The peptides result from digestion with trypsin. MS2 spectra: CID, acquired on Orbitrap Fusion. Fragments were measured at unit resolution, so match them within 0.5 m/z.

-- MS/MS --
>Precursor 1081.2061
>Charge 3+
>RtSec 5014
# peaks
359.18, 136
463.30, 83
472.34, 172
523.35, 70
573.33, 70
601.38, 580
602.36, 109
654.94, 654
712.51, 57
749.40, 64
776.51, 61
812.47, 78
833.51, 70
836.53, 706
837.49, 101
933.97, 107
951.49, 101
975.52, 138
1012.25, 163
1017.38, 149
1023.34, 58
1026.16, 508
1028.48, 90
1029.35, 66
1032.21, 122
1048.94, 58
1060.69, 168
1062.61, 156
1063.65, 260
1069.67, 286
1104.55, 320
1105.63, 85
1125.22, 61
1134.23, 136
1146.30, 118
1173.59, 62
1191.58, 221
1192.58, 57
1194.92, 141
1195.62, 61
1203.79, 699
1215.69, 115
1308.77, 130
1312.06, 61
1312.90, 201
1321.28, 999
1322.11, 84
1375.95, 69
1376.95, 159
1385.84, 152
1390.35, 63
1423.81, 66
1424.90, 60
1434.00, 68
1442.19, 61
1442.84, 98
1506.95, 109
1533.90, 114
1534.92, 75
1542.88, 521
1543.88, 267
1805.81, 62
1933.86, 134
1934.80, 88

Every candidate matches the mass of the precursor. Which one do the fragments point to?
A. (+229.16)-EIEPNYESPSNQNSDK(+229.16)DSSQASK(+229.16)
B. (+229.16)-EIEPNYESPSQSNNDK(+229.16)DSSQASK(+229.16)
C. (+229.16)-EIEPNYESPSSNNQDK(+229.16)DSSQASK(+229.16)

The answer is C. b and y ions that find a matching peak: 29 for A, 29 for B and 31 for C.

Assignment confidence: 99%
Identified fragments:
y2+ +SK(+229.16) 463.30
y5+ +SQA 749.40
y6+ +S 836.53
y7+ +D 951.49
y8+ +K(+229.16) 1308.77
y8++ 654.94
y9+ +D 1423.81
y9++ 712.51
y10++ +Q 776.51
y11++ +N 833.51
y13++ +SN 933.97
y15++ +PS 1026.16
y16++ +S 1069.67
y17++ +E 1134.23
y18++ +Y 1215.69
y20++ +PN 1321.28
y21++ +E 1385.84
y22++ +I 1442.19
b1+ +(+229.16)-E 359.18
b2+ +I 472.34
b3+ +E 601.38
b5+ +PN 812.47
b6+ +Y 975.52
b7+ +E 1104.55
b8+ +S 1191.58
b15+ 1933.86
b16++ +K(+229.16) 1146.30
b17++ +D 1203.79
b21++ 1390.35
y10-H2O+ 1533.90
y16-H2O++ 1060.69
y17-H2O++ 1125.22
y20-H2O++ 1312.06
b8-H2O+ 1173.59
a3+ 573.33
b3+ 13C 602.36
y6+ 13C 837.49
b7+ 13C 1105.63
b8+ 13C 1192.58
y9+ 13C 1424.90
y10-H2O+ 13C 1534.92
b15+ 13C 1934.80